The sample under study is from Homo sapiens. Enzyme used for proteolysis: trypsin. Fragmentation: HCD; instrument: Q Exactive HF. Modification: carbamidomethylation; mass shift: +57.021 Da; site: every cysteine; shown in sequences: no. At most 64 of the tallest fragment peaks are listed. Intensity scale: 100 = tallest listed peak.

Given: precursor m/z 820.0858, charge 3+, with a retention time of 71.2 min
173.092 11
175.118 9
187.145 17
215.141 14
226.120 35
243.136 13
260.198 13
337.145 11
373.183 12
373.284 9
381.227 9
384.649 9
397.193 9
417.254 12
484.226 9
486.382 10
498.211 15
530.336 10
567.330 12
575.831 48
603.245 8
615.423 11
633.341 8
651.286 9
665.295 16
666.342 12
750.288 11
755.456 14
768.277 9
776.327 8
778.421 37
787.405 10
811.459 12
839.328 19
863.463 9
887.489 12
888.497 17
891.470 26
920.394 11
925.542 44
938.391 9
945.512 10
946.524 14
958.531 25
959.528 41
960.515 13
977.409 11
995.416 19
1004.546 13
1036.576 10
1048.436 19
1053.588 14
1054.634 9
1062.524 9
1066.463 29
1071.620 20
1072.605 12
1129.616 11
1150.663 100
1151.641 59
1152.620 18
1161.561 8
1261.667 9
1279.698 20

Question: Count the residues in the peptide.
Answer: The peptide is 22 residues long.

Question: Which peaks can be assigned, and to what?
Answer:
y2+: 260.198
y3+: 373.284
y3++: 187.145
y7+: 925.542
y8+: 1053.588
y9+: 1150.663
y9++: 575.831
y10+: 1279.698
b2+: 173.092
b7+: 768.277
b8+: 839.328
b9+: 938.391
b10+: 995.416
b11+: 1066.463
y6-NH3++: 381.227
y8-NH3+: 1036.576
y10-H2O+: 1261.667
b6-H2O+: 603.245
b7-H2O+: 750.288
b9-H2O+: 920.394
b10-H2O+: 977.409
b11-H2O+: 1048.436
int IE-CO: 215.141
int PQ: 226.120
int IE: 243.136
int PQFYE: 665.295

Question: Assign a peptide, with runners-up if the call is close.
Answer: TADGEFM(+15.99)AVGAIEPQFYELLIK
Conf.: 0.99

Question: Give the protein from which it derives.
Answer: Alpha-methylacyl-CoA racemase (AMACR, Q9UHK6), residues 225 to 246.

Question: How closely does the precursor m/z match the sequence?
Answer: We calculate m/z 820.0785, so the error is +8.9 ppm.

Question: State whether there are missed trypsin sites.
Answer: Count: 0.